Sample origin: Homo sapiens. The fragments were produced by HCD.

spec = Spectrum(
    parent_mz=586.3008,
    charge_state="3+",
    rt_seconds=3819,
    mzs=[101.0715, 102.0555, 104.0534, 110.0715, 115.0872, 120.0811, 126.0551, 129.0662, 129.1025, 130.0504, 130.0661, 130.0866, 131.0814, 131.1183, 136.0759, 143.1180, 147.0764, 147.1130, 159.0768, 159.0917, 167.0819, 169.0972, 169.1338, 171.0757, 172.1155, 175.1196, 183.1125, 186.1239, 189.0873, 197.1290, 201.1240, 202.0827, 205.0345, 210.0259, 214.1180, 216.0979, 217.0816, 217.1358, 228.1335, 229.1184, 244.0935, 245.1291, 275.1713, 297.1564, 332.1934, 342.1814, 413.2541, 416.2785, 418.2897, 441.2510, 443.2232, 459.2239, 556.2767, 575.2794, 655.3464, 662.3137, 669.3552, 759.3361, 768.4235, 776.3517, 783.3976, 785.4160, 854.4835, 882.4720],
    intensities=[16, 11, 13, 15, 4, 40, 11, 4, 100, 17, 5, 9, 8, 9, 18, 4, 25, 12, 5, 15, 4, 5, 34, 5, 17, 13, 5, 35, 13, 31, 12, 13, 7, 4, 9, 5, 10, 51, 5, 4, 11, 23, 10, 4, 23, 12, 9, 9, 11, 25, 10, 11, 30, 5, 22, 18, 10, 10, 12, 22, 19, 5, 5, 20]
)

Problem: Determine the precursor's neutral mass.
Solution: Result 1755.881 Da; calc: (m/z − 1.00728) × 3.

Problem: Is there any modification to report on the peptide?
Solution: No, none.

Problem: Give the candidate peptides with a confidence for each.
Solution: VPPFVDLNVNSNEGKQ [very high, 99%]

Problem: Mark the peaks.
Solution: 120.0811 = F immonium, 169.1338 = a2, 197.1290 = b2, 556.2767 = int. PPFVD, 441.2510 = b4, 147.0764 = y1, 332.1934 = y3, 776.3517 = y7, 655.3464 = b6, 882.4720 = b8, 662.3137 = y6, 130.0504 = y1-NH3, 101.0715 = Q immonium, 768.4235 = b7, 342.1814 = int. PPF, 102.0555 = E immonium, 459.2239 = int. PFVD, 443.2232 = y4-H2O, 759.3361 = y7-NH3, 275.1713 = y2, 413.2541 = a4, 854.4835 = a8, 575.2794 = y5, 129.0662 = y1-H2O

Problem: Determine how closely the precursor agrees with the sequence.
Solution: The error is +0.8 ppm relative to the theoretical m/z of 586.3003.

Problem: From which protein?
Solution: ATP-dependent RNA helicase DDX18 (DDX18, Q9NVP1), residues 617 to 632.

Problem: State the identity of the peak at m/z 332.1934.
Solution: The identity of the m/z 332.1934 peak is y3: the last 3 residues (GKQ), charge 1+.